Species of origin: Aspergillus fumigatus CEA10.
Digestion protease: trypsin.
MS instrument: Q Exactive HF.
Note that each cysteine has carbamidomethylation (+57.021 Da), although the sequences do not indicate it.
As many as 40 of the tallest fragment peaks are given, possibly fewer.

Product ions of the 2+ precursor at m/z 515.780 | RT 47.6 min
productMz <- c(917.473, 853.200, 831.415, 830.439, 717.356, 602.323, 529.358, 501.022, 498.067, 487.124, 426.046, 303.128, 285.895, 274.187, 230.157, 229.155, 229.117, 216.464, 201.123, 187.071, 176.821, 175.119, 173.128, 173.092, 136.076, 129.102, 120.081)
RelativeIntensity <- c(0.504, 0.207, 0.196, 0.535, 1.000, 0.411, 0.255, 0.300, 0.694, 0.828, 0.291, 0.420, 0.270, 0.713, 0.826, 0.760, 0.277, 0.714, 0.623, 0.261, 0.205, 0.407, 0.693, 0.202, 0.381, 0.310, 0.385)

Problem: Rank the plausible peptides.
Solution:
  ISIDVNDVR (firm)

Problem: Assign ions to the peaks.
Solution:
a2	173.128
y1	175.119
b2	201.123
y2	274.187
y5	602.323
y6	717.356
y7	830.439
y8	917.473

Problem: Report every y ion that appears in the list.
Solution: y1, y2, y5, y6, y7 and y8.

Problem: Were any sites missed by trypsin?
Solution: Zero.